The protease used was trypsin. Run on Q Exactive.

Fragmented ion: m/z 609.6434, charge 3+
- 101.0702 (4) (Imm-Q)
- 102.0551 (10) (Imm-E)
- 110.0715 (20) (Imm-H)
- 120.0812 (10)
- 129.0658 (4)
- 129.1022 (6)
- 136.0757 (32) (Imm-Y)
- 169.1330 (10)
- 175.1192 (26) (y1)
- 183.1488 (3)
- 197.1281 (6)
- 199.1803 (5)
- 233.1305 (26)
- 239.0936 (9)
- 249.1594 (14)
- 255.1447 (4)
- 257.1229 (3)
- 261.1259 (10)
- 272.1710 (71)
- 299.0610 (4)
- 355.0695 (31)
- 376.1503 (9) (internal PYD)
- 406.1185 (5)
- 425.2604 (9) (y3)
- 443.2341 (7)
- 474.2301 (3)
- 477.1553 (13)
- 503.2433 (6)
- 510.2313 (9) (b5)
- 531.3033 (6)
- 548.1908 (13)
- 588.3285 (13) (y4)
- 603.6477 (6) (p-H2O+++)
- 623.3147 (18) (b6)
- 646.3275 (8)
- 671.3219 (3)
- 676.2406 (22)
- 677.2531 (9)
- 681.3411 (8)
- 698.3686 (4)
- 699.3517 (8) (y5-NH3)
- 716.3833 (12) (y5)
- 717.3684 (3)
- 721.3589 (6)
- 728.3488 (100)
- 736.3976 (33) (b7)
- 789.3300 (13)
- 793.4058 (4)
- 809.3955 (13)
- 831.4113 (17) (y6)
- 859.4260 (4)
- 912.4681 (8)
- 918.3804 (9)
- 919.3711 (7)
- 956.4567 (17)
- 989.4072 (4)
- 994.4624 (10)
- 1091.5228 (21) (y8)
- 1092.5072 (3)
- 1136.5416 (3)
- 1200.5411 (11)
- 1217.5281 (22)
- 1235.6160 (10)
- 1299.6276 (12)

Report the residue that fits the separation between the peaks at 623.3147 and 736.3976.
The two peaks differ by 113.0829; this matches leucine or isoleucine (L/I), residue mass 113.0841.

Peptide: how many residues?
15 residues in total.

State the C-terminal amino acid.
Arginine, written R.

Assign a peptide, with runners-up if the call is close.
1) AETHALLPYDQYLHR (secure)

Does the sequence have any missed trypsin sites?
There are none.

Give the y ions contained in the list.
y1, y3, y4, y5, y6 and y8.